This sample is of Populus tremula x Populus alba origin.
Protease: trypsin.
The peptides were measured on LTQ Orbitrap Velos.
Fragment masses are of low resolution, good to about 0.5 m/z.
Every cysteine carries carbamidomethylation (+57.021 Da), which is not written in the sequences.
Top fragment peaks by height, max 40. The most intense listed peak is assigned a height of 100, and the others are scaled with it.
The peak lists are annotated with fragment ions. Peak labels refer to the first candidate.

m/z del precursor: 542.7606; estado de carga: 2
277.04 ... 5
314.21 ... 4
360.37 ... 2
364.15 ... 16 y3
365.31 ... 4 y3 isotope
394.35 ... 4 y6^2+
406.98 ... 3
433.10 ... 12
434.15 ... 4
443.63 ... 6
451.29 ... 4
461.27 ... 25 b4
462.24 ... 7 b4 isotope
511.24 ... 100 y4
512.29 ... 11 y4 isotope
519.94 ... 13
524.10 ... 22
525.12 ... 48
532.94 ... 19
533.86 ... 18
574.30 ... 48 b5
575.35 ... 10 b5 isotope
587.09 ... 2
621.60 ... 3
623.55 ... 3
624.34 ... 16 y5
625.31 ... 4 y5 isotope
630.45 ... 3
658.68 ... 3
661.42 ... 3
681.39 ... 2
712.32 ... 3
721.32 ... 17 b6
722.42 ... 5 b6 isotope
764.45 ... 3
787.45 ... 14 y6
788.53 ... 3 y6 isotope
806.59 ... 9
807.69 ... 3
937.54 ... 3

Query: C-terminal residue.
K (lysine).

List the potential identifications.
[-17.0265]-QSVYIFGCK
Reliability: 0.99
Alternatives: none